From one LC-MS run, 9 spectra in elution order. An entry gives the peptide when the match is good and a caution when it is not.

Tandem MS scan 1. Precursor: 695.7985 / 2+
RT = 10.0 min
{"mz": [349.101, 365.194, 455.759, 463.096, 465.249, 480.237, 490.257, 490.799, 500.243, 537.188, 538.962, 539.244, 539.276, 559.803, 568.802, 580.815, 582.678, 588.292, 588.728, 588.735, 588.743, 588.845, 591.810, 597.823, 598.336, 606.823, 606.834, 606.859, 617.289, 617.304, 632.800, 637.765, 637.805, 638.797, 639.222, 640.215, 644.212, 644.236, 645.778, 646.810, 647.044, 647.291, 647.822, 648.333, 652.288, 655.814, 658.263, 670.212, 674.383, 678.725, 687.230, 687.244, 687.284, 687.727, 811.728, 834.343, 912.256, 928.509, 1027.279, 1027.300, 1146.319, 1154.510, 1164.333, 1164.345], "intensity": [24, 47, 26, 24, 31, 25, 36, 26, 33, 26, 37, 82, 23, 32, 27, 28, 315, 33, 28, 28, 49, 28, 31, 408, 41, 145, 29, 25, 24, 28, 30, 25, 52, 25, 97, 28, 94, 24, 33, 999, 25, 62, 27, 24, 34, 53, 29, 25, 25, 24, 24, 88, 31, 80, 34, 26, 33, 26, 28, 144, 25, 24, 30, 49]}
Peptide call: SKS[Phospho]PAS[Phospho]VDRQR
Match confidence: low
Other candidates: S[Phospho]KS[Phospho]PASVDRQR, low
Fragment annotation (first sequence): y10(2+) at 652.29; y9-H3PO4(2+) at 539.24; b8-H3PO4 at 834.34; prec-H3PO4(2+) at 646.81; prec-NH3(2+) at 687.28

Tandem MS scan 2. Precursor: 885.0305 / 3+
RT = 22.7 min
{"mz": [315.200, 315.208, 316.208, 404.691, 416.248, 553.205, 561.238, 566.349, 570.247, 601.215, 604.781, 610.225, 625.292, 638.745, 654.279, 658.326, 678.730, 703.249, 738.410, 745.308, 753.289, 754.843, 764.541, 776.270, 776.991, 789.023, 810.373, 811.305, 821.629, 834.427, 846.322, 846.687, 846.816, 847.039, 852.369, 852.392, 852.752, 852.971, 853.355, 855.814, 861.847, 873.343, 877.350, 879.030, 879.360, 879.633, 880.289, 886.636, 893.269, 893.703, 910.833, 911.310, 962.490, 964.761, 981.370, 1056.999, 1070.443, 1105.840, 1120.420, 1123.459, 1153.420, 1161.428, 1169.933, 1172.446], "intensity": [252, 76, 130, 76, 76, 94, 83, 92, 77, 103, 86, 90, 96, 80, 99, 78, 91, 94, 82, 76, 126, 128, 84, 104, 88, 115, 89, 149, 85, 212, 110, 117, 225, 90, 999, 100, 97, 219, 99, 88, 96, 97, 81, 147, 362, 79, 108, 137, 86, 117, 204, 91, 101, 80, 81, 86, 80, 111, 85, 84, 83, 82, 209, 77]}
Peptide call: RRAS[Phospho]WAS[Phospho]ENGETDAEGTQMTPAK
Match confidence: low
Other candidates: RRAS[Phospho]WASENGET[Phospho]DAEGTQMTPAK, very low; RRASWAS[Phospho]ENGET[Phospho]DAEGTQMTPAK, very low
Fragment annotation (first sequence): y3 +PAK at 315.20; y4 +T at 416.25; y12(2+) at 625.29; b6(2+) at 404.69; b12(2+) at 753.29; b14(2+) +DA at 846.32; b15(2+) +E at 910.83; b20(2+) at 1169.93; y6-NH3 at 658.33; b9-NH3(2+) at 601.22; b15-H3PO4(2+) at 861.85; b17-NH3(2+) at 981.37; b19-H3PO4(2+) at 1070.44; b20-NH3(2+) at 1161.43; prec-H3PO4(3+) at 852.37; prec-H2O(3+) at 879.03; prec-NH3(3+) at 879.36

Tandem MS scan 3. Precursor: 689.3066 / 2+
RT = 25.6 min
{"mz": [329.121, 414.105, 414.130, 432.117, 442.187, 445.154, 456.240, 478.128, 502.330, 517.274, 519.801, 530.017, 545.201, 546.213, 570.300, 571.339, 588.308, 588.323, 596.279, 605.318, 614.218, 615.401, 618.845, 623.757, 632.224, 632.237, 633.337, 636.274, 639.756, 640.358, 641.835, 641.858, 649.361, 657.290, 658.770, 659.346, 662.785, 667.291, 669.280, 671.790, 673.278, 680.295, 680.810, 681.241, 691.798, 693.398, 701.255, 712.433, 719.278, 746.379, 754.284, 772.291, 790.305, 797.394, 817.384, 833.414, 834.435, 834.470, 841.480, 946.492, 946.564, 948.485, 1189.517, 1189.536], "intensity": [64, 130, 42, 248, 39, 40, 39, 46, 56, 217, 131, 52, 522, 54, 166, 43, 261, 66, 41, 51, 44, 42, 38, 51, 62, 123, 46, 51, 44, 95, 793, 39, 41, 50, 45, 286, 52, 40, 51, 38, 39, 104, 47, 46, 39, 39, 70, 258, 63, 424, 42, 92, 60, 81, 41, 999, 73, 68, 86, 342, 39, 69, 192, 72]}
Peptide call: STY[Phospho]ISSAADNIR
Match confidence: very high
Fragment annotation: y4 at 517.27; y5 +A at 588.31; y6 +A at 659.35; y7 +S at 746.38; y8 +S at 833.41; y9 +I at 946.49; y10 +Y[Phospho] at 1189.52; b3 +STY[Phospho] at 432.12; b4 +I at 545.20; b5 +S at 632.24; b6 +S at 719.28; b7 +A at 790.31; y5-H2O at 570.30; b3-H2O at 414.11; b5-H2O at 614.22; b6-H2O at 701.26; b7-H2O at 772.29; prec-H2O(2+) at 680.30

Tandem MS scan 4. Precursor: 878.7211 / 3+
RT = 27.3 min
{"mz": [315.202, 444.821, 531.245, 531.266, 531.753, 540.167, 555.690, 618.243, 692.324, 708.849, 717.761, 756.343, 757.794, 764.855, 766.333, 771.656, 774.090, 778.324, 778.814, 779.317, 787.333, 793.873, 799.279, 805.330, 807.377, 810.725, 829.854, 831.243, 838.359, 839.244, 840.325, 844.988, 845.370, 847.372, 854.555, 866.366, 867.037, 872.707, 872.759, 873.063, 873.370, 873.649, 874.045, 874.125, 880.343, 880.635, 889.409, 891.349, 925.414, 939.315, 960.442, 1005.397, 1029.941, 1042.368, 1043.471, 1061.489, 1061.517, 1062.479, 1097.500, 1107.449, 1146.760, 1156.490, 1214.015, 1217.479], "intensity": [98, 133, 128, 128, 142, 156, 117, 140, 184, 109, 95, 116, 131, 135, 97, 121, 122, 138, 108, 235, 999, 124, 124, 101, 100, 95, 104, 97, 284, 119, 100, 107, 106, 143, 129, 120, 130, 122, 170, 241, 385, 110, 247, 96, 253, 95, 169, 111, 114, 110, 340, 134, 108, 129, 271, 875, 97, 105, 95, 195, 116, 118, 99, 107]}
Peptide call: LPNSDFSQATPNQQTY[Phospho]ANSEVDK
Match confidence: low
Other candidates: LPNSDFSQATPNQQTYANS[Phospho]EVDK, very low
Fragment annotation (first sequence): y8 at 1005.40; y13(2+) at 787.33; y15(2+) +AT at 873.37; b8 at 889.41; b9 +A at 960.44; b10 +T at 1061.49; y10-NH3 at 1217.48; y13-H2O(2+) at 778.32; y13-NH3(2+) at 778.81; b10-H2O at 1043.47; prec-H2O(3+) at 872.71

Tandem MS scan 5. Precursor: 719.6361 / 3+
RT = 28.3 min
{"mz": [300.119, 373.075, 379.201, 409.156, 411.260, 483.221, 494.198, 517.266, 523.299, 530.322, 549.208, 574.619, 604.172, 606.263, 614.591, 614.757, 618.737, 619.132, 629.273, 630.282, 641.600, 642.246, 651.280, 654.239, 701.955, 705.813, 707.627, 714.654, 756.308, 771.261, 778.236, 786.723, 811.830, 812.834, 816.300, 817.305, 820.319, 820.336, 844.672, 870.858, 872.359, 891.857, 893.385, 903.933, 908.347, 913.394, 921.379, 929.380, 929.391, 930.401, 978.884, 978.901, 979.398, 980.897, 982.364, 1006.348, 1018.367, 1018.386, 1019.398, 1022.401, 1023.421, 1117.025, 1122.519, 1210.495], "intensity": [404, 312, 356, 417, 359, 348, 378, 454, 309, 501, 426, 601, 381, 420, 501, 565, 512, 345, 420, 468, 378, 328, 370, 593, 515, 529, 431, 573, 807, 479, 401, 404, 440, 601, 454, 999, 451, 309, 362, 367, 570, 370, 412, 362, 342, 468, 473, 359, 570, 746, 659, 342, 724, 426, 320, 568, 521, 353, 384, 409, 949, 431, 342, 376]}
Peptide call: LSDTTEY[Phospho]QPILSSY[Phospho]SHR
Match confidence: very high
Fragment annotation: y4 at 642.25; y6 +SS at 816.30; y7 +L at 929.39; y12(2+) at 820.34; y13(2+) +T at 870.86; y14(2+) +T at 921.38; y14(3+) at 614.59; y15(2+) +D at 978.88; y16(2+) +S at 1022.40; b8 at 1018.37; y9-NH3 at 1122.52; y12-NH3(2+) at 811.83; b6-H2O at 629.27; b10-H2O at 1210.50

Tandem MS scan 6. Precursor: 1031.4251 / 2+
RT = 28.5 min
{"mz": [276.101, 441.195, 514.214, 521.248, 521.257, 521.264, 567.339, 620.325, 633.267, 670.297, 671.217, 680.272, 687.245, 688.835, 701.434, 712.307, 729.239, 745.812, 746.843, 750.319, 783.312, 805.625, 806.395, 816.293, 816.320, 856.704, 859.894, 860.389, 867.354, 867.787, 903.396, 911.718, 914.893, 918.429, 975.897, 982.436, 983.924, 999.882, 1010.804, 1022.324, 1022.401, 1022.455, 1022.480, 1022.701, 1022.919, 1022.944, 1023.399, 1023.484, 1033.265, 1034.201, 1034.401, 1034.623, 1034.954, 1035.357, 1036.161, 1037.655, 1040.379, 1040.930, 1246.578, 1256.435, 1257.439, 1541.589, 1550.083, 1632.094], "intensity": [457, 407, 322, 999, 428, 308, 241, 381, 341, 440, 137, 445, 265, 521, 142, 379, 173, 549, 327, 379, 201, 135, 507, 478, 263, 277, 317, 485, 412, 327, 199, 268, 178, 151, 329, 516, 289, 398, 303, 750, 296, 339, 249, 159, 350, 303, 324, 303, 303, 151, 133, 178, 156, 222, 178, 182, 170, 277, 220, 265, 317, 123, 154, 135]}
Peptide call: Y[Phospho]TVQDESHSEWVSC[Carbamidomethyl]VR
Match confidence: high
Fragment annotation: y4 at 521.25; y5 +V at 620.33; y6 +W at 806.40; y8 +SE at 1022.48; y10 +SH at 1246.58; y12(2+) +DE at 745.81; b5 at 687.25; b6 +E at 816.29; b8 +SH at 1040.38; b10 +SE at 1256.44; b12 +WV at 1541.59; y7-NH3 at 918.43; prec-H3PO4(2+) at 982.44; prec-H2O(2+) at 1022.40; prec-NH3(2+) at 1022.92; b10+i at 1257.44

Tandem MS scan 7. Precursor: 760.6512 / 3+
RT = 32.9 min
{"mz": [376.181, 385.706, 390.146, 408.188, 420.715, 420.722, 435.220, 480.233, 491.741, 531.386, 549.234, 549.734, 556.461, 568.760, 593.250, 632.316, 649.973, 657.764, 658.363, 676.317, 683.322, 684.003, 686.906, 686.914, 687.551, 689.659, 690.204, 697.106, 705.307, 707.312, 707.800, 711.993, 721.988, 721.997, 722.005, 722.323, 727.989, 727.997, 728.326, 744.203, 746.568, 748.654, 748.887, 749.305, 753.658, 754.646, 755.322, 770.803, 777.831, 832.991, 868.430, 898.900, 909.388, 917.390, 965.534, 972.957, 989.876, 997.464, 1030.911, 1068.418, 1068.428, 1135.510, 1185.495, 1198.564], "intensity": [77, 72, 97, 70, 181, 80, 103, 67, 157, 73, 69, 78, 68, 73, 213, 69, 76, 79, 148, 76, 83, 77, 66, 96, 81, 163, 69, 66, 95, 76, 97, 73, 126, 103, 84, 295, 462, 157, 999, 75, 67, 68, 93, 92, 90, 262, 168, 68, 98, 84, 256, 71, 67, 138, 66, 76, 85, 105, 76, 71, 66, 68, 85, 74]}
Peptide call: HTFSGVAS[Phospho]VESS[Phospho]SGEAFHVGK
Match confidence: very low
Other candidates: HTFSGVAS[Phospho]VESSS[Phospho]GEAFHVGK, very low; HTFS[Phospho]GVASVESS[Phospho]SGEAFHVGK, very low; HTFS[Phospho]GVASVESSS[Phospho]GEAFHVGK, very low
Fragment annotation (first sequence): y6 at 658.36; y10(2+) at 549.73; y11 +S at 1185.50; y11(2+) at 593.25; y12(2+) +E at 657.76; y13(2+) +V at 707.31; y18-H3PO4(2+) at 898.90; b9-H3PO4 at 868.43; b10-H3PO4 at 997.46; prec-H3PO4(3+) at 727.99; prec-H2O(3+) at 754.65; prec-H3PO4(3+)+i at 728.33

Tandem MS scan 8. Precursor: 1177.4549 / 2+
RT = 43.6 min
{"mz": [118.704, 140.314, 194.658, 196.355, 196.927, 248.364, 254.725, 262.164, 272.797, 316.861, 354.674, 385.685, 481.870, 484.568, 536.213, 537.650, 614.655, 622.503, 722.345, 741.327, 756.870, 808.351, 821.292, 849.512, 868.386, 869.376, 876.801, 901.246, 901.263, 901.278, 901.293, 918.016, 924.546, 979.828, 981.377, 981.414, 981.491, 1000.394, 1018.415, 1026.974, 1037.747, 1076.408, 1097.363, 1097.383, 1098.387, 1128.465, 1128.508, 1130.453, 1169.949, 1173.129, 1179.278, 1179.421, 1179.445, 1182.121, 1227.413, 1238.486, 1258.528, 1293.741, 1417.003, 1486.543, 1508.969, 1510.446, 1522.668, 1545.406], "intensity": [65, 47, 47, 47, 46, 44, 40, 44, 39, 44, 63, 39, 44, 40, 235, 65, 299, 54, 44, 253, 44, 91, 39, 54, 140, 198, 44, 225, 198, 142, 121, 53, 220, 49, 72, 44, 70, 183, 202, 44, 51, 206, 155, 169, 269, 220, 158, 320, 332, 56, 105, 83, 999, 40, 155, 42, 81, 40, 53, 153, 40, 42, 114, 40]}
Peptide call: GFFIC[Carbamidomethyl]DQPYEPVSPY[Phospho]S[Phospho]C[Carbamidomethyl]K
Match confidence: very low
Other candidates: GFFIC[Carbamidomethyl]DQPYEPVS[Phospho]PY[Phospho]SC[Carbamidomethyl]K, very low; GFFIC[Carbamidomethyl]DQPYEPVS[Phospho]PYS[Phospho]C[Carbamidomethyl]K, very low
Fragment annotation (first sequence): y6 at 901.26; y8 +PV at 1097.38; y11 +PYE at 1486.54; b9 at 1128.47; b13-H2O at 1522.67

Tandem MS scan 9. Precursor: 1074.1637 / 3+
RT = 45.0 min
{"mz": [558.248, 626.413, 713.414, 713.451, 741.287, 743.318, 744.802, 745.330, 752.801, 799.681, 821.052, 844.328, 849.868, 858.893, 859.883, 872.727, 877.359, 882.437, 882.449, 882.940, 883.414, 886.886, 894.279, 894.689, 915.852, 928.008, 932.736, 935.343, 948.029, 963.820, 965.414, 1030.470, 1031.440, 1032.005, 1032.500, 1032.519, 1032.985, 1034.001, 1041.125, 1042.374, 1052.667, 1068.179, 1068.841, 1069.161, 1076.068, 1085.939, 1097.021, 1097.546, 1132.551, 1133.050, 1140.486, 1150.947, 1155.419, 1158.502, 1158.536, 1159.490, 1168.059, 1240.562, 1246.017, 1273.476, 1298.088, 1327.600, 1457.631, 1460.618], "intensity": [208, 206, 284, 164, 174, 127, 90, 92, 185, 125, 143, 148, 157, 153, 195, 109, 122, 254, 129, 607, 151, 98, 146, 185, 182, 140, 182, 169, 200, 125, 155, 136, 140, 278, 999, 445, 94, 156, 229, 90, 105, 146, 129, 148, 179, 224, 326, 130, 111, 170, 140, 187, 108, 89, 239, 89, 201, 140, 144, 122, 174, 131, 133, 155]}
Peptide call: EEEGLANGSAAEPAMPNTY[Phospho]GVEPLPQEVLK
Match confidence: low
Other candidates: EEEGLANGSAAEPAMPNT[Phospho]YGVEPLPQEVLK, very low
Fragment annotation (first sequence): y6 at 713.41; y15(2+) at 882.44; y18(2+) +PAM at 1032.01; b5 at 558.25; b7 +AN at 743.32; b12 at 1158.50; b15 +PAM at 1457.63; y21-H2O(2+) at 1158.54; b12-H2O at 1140.49; prec-H2O(3+) at 1068.18

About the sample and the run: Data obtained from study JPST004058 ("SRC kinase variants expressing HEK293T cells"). organism=Homo sapiens. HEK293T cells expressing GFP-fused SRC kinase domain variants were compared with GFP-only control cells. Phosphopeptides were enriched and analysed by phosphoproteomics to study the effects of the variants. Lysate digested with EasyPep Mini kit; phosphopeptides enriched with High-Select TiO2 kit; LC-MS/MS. Conditions of this sample: strain: HEK293T; material: cell lysate; extract: TiO2 phosphopeptide enrichment. Peptides were produced with trypsin as the protease.